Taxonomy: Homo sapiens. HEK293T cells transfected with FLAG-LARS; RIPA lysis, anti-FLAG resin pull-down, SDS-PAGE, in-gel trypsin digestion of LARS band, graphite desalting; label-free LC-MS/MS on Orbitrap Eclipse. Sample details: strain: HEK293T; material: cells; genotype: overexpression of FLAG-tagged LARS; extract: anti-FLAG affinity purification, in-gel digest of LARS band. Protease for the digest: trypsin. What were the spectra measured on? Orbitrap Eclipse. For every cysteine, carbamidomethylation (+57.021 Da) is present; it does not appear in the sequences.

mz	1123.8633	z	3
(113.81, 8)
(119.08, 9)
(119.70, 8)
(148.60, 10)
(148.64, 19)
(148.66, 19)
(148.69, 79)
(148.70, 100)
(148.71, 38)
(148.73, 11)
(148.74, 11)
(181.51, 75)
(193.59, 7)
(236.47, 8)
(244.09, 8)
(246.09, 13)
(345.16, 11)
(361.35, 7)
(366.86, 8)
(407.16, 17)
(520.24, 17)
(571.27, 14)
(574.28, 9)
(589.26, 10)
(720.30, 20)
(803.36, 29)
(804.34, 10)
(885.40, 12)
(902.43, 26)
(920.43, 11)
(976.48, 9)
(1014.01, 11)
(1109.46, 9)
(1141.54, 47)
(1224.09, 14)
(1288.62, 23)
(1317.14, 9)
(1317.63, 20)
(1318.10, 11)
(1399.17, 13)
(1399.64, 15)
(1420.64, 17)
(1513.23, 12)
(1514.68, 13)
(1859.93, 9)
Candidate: NMVTQYWPDREPPPGEAIFPFNIHENDR
Confidence: fairly high, 90%
Chemical formula: C152H217N41O45S
Monoisotopic mass: 3368.5673 Da
Intensity explained: 22%
Species: Homo sapiens
Residues whose order the peaks leave open: N1-M2, T4-Y6, P8-E11, P12-I18, P20-R28
Ion assignments: {"y3-H2O++": 193.59, "b2": 246.09, "b3": 345.16, "y9++": 571.27, "b6-NH3": 720.30, "y9": 1141.54, "y21++": 1224.09, "y10": 1288.62, "y22++": 1317.14, "b11": 1420.64, "y25++": 1513.23}